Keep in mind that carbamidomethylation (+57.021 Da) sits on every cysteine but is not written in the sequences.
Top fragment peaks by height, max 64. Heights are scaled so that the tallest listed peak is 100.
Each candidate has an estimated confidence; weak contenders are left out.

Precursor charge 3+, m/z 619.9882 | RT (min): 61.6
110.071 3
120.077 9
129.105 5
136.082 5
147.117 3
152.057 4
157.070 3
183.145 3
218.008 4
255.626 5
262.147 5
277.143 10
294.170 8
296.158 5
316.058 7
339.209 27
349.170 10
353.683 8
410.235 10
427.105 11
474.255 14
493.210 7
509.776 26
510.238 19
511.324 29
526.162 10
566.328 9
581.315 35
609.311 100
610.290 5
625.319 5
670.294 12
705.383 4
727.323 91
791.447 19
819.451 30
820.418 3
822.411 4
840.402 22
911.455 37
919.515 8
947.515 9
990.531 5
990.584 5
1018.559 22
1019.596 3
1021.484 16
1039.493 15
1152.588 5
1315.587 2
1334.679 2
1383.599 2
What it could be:
#1 RHESVPLQAIGSSFSDK - 99%
Modified residues: none | Chemical formula: C80H128N24O27 | Monoisotopic mass: 1856.9381 Da | Error: +2.5 ppm | Matched intensity: 79% | Neutral mass: 1856.943 Da | Residues whose order the peaks leave open: R1-H2, E3-S4, S12-F14, S15-K17
Fragment annotation:
110.071 3 immonium H
120.077 9 ?
129.105 5 ?
136.082 5 ?
147.117 3 ?
152.057 4 ?
157.070 3 ?
183.145 3 ?
218.008 4 ?
255.626 5 b4++
262.147 5 ?
277.143 10 b2-NH3
294.170 8 b2
296.158 5 b5-H2O++
316.058 7 ?
339.209 27 ?
349.170 10 y3
353.683 8 b6++
410.235 10 b7++
427.105 11 ?
474.255 14 b8++
493.210 7 b4-NH3
509.776 26 b9++
510.238 19 b4
511.324 29 ?
526.162 10 ?
566.328 9 b10++
581.315 35 a5
609.311 100 b5
610.290 5 ?
625.319 5 y12++
670.294 12 y6
705.383 4 ?
727.323 91 y7
791.447 19 a7
819.451 30 b7
820.418 3 ?
822.411 4 y8-H2O
840.402 22 y8
911.455 37 y9
919.515 8 a8
947.515 9 b8
990.531 5 ?
990.584 5 ?
1018.559 22 b9
1019.596 3 ?
1021.484 16 y10-H2O
1039.493 15 y10
1152.588 5 y11
1315.587 2 ?
1334.679 2 ?
1383.599 2 ?

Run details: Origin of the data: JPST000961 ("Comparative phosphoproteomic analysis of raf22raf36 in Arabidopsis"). The analysed material came from Arabidopsis thaliana. Proteolysis: trypsin. Note that the instrument was TripleTOF 5600.